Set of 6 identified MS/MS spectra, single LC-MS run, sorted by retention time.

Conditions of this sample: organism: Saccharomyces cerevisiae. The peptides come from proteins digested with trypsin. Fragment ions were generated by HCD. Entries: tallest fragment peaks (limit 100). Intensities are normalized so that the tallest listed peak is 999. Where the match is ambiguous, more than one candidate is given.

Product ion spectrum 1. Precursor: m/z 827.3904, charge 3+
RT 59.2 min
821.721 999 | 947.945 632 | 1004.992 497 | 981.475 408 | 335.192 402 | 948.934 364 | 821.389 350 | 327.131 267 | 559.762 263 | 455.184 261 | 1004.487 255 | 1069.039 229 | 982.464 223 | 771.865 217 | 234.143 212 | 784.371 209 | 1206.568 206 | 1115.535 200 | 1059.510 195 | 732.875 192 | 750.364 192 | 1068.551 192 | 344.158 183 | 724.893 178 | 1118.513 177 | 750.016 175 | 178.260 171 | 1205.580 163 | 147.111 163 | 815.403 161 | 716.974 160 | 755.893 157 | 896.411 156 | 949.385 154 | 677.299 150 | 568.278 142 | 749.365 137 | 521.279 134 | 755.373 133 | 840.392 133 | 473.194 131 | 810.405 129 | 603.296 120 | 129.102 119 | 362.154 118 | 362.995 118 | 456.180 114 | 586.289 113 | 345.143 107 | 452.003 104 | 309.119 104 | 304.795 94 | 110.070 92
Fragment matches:
821.72 prec-NH3^3+
947.95 y18^2+
1004.99 y19^2+ 13C
981.48 y10
335.19 y3
821.39 prec-H2O^3+
327.13 b3-H2O
559.76 y11^2+
455.18 b4-H2O
1004.49 y19^2+
771.87 y15^2+
234.14 y2
784.37 y22^3+
1059.51 y20-H2O^2+
750.36 b13^2+
344.16 int SQQ
1118.51 y11
1205.58 y12
147.11 y1
568.28 b5-H2O
840.39 y16^2+
473.19 b4
129.10 y1-H2O
362.15 int HSH
456.18 b4-NH3
586.29 b5
345.14 b3
110.07 imm(H)
Likeliest peptide: ESQQLSQHSHISHGSAC[+71.0371]ASVTSK [90%]
Measured neutral mass: 2479.149 Da

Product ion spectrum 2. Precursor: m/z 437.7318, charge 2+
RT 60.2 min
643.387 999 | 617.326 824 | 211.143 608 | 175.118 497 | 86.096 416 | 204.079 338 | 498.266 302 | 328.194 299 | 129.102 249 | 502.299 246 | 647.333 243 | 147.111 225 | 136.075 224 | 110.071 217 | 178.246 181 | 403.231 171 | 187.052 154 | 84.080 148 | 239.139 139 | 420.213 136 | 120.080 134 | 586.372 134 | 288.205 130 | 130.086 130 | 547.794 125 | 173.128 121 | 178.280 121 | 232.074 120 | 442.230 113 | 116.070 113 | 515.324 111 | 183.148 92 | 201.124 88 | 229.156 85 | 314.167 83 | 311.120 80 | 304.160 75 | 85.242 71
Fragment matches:
643.39 y6
175.12 y1
86.10 imm(L/I)
204.08 a2
586.37 y5
288.21 y2
232.07 b2
515.32 y4
Likeliest peptide: GC[+71.0371]GANILR [90%]
Measured neutral mass: 873.449 Da

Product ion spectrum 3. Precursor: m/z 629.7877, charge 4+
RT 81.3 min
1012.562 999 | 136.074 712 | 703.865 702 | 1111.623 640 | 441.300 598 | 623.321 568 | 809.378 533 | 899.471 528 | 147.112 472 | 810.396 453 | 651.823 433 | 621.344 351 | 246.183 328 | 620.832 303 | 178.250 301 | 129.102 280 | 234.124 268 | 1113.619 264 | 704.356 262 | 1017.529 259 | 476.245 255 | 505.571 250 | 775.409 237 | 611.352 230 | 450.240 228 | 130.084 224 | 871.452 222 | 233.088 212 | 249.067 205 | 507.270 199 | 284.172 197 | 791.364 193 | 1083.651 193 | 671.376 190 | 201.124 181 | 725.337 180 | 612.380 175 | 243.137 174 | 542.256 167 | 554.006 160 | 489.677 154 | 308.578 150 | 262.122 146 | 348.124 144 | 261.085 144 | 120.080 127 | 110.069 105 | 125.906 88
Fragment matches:
136.07 imm(Y)
623.32 y5
809.38 y7
651.82 b11^2+
476.25 y4
611.35 b5
791.36 y7-H2O
725.34 b12^2+
120.08 imm(F)
110.07 imm(H)
Likeliest peptide: RAFVHWYVGEGM(ox)EEGEFTEAR [90%]
Molecular formula: C112H158N30O35S; Monoisotopic mass: 2515.1227 Da; Error: -0.4 ppm; Share of listed intensity explained: 23%; Measured neutral mass: 2515.122 Da; Residues the ladder does not order: R1-H5, W6-G11, G15-E16, T18-R21

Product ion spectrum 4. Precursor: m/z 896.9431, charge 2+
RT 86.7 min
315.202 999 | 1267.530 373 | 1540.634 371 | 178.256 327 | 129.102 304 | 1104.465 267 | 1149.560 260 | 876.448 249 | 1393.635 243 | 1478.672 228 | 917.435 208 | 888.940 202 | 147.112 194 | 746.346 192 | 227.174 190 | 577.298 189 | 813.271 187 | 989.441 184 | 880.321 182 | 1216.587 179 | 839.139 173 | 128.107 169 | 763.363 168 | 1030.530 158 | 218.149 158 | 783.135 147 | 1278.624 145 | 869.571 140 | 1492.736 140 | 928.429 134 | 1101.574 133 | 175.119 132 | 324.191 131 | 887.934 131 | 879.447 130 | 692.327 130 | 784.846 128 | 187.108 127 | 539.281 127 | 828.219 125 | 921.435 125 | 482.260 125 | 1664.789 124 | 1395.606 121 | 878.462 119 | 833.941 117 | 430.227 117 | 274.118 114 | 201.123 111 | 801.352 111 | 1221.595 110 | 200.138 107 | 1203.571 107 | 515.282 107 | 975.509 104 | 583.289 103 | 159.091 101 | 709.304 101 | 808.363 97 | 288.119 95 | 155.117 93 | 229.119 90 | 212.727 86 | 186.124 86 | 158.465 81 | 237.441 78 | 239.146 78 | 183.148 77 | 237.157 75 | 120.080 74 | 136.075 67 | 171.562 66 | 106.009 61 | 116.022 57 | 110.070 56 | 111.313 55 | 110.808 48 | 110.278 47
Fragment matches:
315.20 y3
129.10 y1-H2O
1149.56 y10
876.45 y8
1393.64 y12
1478.67 b13
917.44 b8
147.11 y1
746.35 y7-NH3
577.30 y5
1216.59 b11
763.36 y7
1030.53 b9
218.15 y2
1278.62 y11
1101.57 b10
887.93 prec-H2O^2+
692.33 y6
1664.79 y15
430.23 y4
201.12 y2-NH3
801.35 b7-NH3
200.14 b2
515.28 b5
975.51 y9
120.08 imm(F)
Likeliest peptide: KATVDEC[+71.0371]VLADFDPAK [90%]
Measured neutral mass: 1791.872 Da

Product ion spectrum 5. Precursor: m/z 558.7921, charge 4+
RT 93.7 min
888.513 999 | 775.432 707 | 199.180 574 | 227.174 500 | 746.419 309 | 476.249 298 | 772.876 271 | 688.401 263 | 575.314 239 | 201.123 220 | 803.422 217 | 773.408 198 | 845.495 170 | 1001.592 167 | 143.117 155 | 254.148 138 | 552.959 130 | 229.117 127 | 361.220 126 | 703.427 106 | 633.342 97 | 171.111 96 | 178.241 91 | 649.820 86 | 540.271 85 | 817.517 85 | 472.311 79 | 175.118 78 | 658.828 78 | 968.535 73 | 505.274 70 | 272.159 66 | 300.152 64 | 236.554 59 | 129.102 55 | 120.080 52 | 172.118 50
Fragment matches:
476.25 y4
772.88 b14^2+
688.40 y6
575.31 y5
803.42 y7
254.15 int SAI-H2O
361.22 y3
649.82 b12-H2O^2+
175.12 y1
658.83 b12^2+
272.16 int SAI
Likeliest peptide: NRIDSDKLTDSAIDIVDSVR [90%]
Molecular formula: C92H158N28O36; Monoisotopic mass: 2231.1394 Da; Error: -0.0 ppm; Share of listed intensity explained: 26%; Measured neutral mass: 2231.139 Da; Residues the ladder does not order: N1-A12, S18-V19

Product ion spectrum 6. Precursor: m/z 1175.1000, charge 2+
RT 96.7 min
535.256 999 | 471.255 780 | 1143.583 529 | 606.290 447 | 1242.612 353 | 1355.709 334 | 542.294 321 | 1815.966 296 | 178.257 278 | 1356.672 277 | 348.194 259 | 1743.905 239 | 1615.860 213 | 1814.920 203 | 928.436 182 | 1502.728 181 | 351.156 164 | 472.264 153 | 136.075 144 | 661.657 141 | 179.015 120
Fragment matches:
535.26 y5
471.26 y5-CH4SO
606.29 y6
1242.61 b11
1355.71 b12
542.29 y6-CH4SO
348.19 b3
1743.91 b15
1615.86 b14
1814.92 b16
928.44 b8
136.08 imm(Y)
Likeliest peptide: AIYIDQSHSLNLFLQAPSM(ox)GK [90%]
Molecular formula: C105H165N27O32S; Monoisotopic mass: 2348.1835 Da; Error: +0.8 ppm; Share of listed intensity explained: 68%; Measured neutral mass: 2348.185 Da; Residues the ladder does not order: A1-Y3, I4-H8, S9-N11, F13-L14, P17-K21